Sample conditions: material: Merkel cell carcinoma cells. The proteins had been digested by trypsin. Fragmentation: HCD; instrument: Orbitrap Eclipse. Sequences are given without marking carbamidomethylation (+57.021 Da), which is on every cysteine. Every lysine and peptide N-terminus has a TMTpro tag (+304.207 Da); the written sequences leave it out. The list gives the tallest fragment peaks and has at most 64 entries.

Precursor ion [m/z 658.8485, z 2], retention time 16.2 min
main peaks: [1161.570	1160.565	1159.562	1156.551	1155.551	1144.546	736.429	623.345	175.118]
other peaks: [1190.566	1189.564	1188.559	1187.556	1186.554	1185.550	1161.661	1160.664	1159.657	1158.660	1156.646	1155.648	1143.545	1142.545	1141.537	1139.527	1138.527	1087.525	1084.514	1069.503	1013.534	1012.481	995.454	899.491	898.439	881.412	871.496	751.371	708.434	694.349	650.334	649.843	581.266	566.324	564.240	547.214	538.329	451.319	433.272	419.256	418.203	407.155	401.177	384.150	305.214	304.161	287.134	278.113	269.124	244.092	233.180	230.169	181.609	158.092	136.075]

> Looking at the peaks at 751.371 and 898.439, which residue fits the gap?
The two peaks differ by 147.068; this matches phenylalanine (F), residue mass 147.068.

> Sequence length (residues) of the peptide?
8 residues.

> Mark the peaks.
175.118	y1 +R
304.161	y2 +E
418.203	y3 +N
581.266	y4 +Y
694.349	y5 +L
751.371	y6 +G
898.439	y7 +F
419.256	b1 +N
566.324	b2 +F
623.345	b3 +G
736.429	b4 +L
899.491	b5 +Y
1013.534	b6 +N
158.092	y1-NH3
287.134	y2-NH3
401.177	y3-NH3
564.240	y4-NH3
881.412	y7-NH3
538.329	a2
708.434	a4
871.496	a5
649.843	precursor-H2O(2+)
650.334	precursor-NH3(2+)
407.155	YNE internal
136.075	imm Y
305.214	intact tag

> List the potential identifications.
1) NFGLYNER (99%)

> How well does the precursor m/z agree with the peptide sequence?
Error -1.6 ppm vs. calculated m/z 658.8495.

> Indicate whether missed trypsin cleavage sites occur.
None present.

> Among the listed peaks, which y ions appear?
y1, y2, y3, y4, y5, y6 and y7.